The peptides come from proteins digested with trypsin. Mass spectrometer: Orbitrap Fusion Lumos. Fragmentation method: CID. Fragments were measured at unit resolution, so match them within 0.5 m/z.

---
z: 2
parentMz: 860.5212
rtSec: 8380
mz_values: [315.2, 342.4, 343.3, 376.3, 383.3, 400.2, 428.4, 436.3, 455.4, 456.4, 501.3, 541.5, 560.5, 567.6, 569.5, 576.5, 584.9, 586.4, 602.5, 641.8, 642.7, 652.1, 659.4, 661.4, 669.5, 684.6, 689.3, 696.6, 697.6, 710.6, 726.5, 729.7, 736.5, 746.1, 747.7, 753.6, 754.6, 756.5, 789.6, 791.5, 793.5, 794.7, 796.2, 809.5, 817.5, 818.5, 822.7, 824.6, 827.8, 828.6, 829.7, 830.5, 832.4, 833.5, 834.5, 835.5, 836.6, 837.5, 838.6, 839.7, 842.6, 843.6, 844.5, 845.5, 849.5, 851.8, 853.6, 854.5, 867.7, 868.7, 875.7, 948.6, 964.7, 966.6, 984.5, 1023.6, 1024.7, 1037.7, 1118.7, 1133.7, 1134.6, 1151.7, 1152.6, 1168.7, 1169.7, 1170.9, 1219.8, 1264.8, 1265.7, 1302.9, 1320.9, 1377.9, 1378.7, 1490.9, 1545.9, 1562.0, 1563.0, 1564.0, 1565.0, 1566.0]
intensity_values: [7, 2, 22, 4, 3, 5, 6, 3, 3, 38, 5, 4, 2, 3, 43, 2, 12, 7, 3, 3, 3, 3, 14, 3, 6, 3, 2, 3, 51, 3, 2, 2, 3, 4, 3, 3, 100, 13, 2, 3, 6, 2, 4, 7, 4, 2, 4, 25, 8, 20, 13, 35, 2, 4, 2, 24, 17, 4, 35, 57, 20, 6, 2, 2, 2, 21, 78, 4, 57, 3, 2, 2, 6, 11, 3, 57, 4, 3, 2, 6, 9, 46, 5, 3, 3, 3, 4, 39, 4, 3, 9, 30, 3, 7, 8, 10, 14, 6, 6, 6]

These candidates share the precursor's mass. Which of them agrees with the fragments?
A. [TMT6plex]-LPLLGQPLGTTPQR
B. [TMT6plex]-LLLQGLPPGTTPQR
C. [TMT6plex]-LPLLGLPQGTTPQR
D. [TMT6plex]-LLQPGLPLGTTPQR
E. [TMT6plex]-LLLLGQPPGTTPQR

B

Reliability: 0.99
Fragment annotation:
b5 754.6
y8 853.6
b6 867.7
a6 839.7
y10 1023.6
b4 697.6
y11 1151.7
b3 569.5
y12 1264.8
b2 456.4
y13 1377.9
y8-H2O 835.5
b1 343.3
precursor-H2O²⁺ 851.8
y6 659.4
y7 756.5
y9 966.6
y11-NH3 1134.6
b11 1320.9
b13 1545.9
a2 428.4
a4 669.5
y11-H2O 1133.7
b7 964.7
y3 400.2
y4 501.3
y11 M+1 1152.6
a3 541.5
b10 1219.8
y12 M+1 1265.7
y8 M+1 854.5
y10 M+1 1024.7
b11-H2O 1302.9
b5-H2O 736.5
y3-NH3 383.3
y5 602.5
y13 M+1 1378.7
b6 M+1 868.7
b9 1118.7
a5 726.5
y9-H2O 948.6